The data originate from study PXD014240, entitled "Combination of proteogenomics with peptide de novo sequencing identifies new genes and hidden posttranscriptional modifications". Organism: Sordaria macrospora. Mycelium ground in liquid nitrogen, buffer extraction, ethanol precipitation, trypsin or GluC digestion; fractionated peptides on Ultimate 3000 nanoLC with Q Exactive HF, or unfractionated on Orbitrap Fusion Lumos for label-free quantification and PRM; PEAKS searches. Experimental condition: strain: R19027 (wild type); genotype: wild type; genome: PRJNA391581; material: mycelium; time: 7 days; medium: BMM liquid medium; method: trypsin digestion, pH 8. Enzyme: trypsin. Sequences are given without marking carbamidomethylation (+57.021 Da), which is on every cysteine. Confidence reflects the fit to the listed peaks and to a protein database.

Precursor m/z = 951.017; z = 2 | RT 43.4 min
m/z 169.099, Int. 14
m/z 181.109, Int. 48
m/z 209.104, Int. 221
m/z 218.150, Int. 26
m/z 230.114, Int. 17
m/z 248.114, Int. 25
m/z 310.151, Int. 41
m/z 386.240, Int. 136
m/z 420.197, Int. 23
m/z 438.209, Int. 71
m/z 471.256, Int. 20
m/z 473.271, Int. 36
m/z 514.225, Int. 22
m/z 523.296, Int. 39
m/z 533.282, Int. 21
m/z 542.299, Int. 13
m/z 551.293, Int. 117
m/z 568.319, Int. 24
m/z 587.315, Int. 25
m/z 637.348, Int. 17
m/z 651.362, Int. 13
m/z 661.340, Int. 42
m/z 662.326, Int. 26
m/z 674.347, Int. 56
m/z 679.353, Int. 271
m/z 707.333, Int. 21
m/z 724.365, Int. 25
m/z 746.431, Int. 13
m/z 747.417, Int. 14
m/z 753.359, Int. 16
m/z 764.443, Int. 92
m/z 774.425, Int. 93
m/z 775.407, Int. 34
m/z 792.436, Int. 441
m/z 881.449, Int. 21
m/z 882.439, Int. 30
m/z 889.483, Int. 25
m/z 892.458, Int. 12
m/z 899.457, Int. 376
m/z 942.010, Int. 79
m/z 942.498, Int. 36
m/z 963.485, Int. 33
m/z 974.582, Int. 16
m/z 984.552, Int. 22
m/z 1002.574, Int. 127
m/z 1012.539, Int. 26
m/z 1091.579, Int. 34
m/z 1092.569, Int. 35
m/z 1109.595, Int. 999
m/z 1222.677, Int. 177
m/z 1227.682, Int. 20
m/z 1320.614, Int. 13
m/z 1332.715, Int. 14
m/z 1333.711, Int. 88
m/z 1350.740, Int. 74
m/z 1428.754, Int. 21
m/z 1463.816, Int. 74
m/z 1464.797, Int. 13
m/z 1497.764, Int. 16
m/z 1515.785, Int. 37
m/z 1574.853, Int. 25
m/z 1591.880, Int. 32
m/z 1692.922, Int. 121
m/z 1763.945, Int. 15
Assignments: y2 218.150, y4 386.240, y5 473.271, y6 587.315, y7 674.347, y9 899.457, y10 1012.539, y11 1109.595, y12 1222.677, y13 1350.740, y14 1463.816, y15 1591.880, y16 1692.922, b2 209.104, b3 310.151, b4 438.209, b5 551.293, b6 679.353, b7 792.436, b8 889.483, b9 1002.574, b11 1227.682, b13 1428.754, b14 1515.785, y9-H2O 881.449, y11-H2O 1091.579, y11-NH3 1092.569, y13-H2O 1332.715, y13-NH3 1333.711, y15-NH3 1574.853, b4-H2O 420.197, b5-H2O 533.282, b6-H2O 661.340, b6-NH3 662.326, b7-H2O 774.425, b7-NH3 775.407, b9-H2O 984.552, a2 181.109, a5 523.296, a7 764.443, a9 974.582, prec-H2O++ 942.010, prec-NH3++ 942.498, int TQ 230.114, int TQLQ 471.256, int PQSNS 514.225
Match: HATQLQIPLPQSNSPAAK (high)
Mods: none | Elemental formula: C83H137N25O26 | Theoretical neutral mass: 1900.0167 Da | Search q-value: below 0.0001 | Taxon: Sordaria macrospora